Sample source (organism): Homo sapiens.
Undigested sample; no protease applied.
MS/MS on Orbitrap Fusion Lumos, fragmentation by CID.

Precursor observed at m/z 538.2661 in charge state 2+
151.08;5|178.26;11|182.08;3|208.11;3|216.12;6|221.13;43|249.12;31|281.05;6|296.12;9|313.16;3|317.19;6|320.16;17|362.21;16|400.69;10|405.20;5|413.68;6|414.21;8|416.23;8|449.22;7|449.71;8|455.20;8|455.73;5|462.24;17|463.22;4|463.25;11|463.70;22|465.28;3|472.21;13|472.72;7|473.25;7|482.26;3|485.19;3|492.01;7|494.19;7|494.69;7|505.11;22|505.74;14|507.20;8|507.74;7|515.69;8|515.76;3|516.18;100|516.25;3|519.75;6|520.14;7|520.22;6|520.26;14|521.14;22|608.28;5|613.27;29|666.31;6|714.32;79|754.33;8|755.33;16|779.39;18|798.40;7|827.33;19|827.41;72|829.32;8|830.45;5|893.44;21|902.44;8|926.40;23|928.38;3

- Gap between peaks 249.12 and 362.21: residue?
  That is a gap of 113.09, so it matches leucine or isoleucine (L/I) (residue mass 113.08).

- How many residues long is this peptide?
  The peptide has 9 residues.

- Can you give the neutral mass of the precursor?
  Take the m/z, subtract 1.00728, multiply what remains by 2, and you get 1074.518 Da.

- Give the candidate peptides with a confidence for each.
  TFITSGM(ox)RF
Estimated confidence: 0.99
Next best: none found

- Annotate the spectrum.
  714.32 y6; 827.41 y7; 221.13 a2; 249.12 b2; 613.27 y5; 462.24 y4-CH4SO; 362.21 b3; 463.25 b4; 414.21 y7 2+; 455.73 b8 2+; 405.20 y7-H2O 2+

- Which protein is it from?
  Phospholipid transfer protein (PLTP, P55058), residues 170 to 178.